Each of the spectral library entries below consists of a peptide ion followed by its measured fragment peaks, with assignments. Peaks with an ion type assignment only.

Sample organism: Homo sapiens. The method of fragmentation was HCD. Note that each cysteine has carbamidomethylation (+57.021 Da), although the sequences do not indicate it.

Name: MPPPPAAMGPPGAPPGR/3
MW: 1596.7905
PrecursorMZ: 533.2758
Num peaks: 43
127.0874 7 internal GP-CO
155.0822 7 internal GP
175.1197 7 y1
195.1135 4 internal PP
201.1063 4 a2
213.6274 5 y4^2+
226.1197 4 internal PGA
229.1006 3 b2
252.1352 5 internal GPP
266.1507 2 internal PPA
309.1568 1 internal GPPG
312.1667 2 y3-NH3
323.1725 4 internal PPGA
326.1570 2 b3
326.1852 17 y7^2+
329.1941 4 y3
337.1880 3 internal PPAA
363.2048 3 internal PPPA
374.7101 41 y8^2+
408.2338 2 y4-H2O
409.2220 7 y4-NH3
423.2071 2 b4
426.2482 31 y4
434.2416 7 internal PPPAA
460.2574 3 internal PPPPA
468.2286 2 internal PPAAM
497.2848 6 y5
525.2543 3 internal PPAAMG
531.2983 4 internal PPPPAA
554.3077 21 y6
565.2825 5 internal PPPAAM
591.2994 5 b6
634.3422 4 a7
636.8323 7 y14^2+
651.3601 100 y7
662.3362 31 b7
685.3574 4 y15^2+
748.4135 13 y8
793.3762 5 b8
805.4383 8 y9
850.3973 38 b9
947.4506 2 b10
1175.6140 2 y13
ID confidence: secure, 98%

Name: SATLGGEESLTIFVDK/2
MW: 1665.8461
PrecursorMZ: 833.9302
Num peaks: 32
129.1031 2 y1-H2O
131.0819 2 a2
147.1127 5 y1
159.0767 5 b2
173.0929 2 internal AT
187.1439 13 internal TL-CO
215.1384 5 internal TL
242.1138 23 b3-H2O
260.1234 29 b3
262.1399 18 y2
355.1969 28 b4-H2O
361.2082 12 y3
373.2059 3 b4
402.2342 4 a5
412.2169 7 b5-H2O
430.2308 7 b5
508.2777 42 y4
598.2829 6 b7-H2O
621.3630 4 y5
704.3727 19 y13^2+
722.4097 15 y6
745.3391 3 b8
745.8896 7 y14-H2O^2+
754.8943 28 y14^2+
824.9250 27 parent-H2O^2+
922.5313 22 y8
1028.4882 5 b11-H2O
1051.5658 23 y9
1180.6108 15 y10
1237.6300 33 y11
1294.6556 100 y12
1407.7354 12 y13
ID confidence: secure, 99%